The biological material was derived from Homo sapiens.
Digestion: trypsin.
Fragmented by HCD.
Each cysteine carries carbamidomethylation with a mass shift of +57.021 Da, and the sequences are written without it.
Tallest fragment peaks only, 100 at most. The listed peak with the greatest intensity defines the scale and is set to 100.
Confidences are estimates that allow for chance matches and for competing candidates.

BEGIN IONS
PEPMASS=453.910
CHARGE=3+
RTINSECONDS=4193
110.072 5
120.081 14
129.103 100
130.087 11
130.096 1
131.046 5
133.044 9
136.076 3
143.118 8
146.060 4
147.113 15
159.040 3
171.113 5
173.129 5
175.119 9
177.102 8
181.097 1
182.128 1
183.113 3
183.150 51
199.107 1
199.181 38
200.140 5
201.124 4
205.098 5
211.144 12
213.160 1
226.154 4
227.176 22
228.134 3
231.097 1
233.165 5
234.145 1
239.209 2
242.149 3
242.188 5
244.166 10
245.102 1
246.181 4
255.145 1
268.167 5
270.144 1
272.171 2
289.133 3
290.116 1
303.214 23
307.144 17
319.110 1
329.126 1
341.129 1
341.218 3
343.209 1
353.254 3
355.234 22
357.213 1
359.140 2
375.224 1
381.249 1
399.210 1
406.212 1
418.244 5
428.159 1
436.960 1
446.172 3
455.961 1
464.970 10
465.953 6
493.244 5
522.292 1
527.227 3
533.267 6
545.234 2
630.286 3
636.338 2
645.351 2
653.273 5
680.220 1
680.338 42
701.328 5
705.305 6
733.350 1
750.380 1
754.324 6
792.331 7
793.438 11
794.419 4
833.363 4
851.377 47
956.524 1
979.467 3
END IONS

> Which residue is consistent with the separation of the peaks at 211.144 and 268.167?
The spacing comes out at 57.023. That corresponds to glycine (G), residue mass 57.021.

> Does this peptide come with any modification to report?
No, nothing to report.

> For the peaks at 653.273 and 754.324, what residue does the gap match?
Observed difference: 101.051. Matching residue: threonine (T). Residue mass: 101.048.

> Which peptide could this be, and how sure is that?
1) PLGLKPTCSVCK (0.99)

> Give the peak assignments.
129.103 -> y1-H2O; 183.150 -> a2; 851.377 -> y7; 307.144 -> y2; 147.113 -> y1; 211.144 -> b2; 130.087 -> y1-NH3; 133.044 -> Imm-C(cam); 754.324 -> y6; 653.273 -> y5; 268.167 -> b3; 493.244 -> y4; 833.363 -> y7-H2O; 979.467 -> y8; 353.254 -> a4; 446.172 -> int PTCS; 289.133 -> y2-H2O; 359.140 -> int PTC; 290.116 -> y2-NH3; 381.249 -> b4; 341.129 -> int PTC-H2O; 406.212 -> y3

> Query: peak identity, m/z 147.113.
The identity of the m/z 147.113 peak is y1: the last residue (K), charge 1+.